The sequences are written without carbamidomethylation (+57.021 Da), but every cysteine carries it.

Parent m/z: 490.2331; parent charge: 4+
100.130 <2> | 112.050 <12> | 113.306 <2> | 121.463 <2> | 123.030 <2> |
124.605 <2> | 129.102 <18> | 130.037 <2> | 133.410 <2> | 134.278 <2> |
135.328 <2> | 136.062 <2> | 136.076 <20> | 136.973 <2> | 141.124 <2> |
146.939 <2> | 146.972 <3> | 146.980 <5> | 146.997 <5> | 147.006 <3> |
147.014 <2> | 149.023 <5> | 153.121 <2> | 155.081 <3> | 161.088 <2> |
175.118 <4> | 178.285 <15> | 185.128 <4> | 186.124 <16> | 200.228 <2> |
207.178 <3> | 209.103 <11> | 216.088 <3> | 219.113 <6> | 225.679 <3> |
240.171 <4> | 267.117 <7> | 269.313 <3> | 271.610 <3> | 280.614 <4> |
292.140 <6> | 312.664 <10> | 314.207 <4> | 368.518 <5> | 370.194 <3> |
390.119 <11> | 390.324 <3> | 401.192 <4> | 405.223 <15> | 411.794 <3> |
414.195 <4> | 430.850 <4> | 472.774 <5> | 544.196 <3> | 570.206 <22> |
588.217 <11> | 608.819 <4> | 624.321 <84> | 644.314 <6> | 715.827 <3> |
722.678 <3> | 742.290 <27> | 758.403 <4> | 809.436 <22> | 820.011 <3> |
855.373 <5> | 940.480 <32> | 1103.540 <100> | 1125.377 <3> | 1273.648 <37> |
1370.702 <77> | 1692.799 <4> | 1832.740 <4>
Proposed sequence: AHT(+79.97)PTPGIYMGKPSQHR (high)
Mods: phosphorylation on T3; Elemental formula: C82H129N26O26PS; Explained intensity: 73%; Bond coverage: 10 of 16; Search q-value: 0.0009; Order not fixed by the main ion series: A1-H2, P4-T5, G11-K12, P13-H16
Explained peaks: imm Y (136.076), internal PG (155.081), y1 (175.118), internal GK (186.124), b2 (209.103), b3-H3PO4 (292.140), y5^2 (312.664), y9^3 (368.518), b3 (390.119), y7^2 (405.223), b5-H2O (570.206), b5 (588.217), y10^2 (608.819), y5 (624.321), b7-H3PO4 (644.314), b7 (742.290), y7 (809.436), b8 (855.373), y8 (940.480), y9 (1103.540), y11 (1273.648), y12 (1370.702)

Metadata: The analysed material came from Exaiptasia diaphana. Conditions of this sample: material: whole anemones; extract: TiO2 phosphopeptide enrichment after high pH fractionation. Digestion was done with trypsin. Fragment peaks have been charge-reduced to 1+ wherever their charge could be determined.